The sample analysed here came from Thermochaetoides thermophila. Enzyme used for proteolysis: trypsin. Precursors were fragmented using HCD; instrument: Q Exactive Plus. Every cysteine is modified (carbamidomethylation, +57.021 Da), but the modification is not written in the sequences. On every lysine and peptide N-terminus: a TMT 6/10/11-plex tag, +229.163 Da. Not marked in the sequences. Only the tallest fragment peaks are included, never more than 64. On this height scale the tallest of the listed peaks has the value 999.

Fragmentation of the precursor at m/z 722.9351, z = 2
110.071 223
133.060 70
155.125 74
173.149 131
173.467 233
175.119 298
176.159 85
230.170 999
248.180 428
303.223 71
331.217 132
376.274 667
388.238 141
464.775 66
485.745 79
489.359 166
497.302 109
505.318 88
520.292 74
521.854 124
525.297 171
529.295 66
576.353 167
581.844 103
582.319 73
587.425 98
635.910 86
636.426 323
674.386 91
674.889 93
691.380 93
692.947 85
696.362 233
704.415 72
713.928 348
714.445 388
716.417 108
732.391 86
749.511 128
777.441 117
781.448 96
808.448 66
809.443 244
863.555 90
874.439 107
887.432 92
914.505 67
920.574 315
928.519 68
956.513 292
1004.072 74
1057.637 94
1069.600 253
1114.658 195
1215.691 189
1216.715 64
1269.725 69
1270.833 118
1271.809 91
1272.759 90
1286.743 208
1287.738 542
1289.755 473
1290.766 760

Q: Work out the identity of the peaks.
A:
110.071	H immonium
230.170	whole tag
303.223	a1
331.217	b1
376.274	y1
388.238	b2
489.359	y2
497.302	a3
525.297	b3
582.319	b4
636.426	y3
696.362	b5
713.928	precursor-H2O 2+
749.511	y4
781.448	a6
809.443	b6
863.555	y5
920.574	y6
928.519	a7
956.513	b7
1057.637	y7
1069.600	b8
1114.658	y8

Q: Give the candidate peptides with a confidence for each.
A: TGHGNIFIK, 99%

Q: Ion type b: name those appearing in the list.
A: b1, b2, b3, b4, b5, b6, b7 and b8.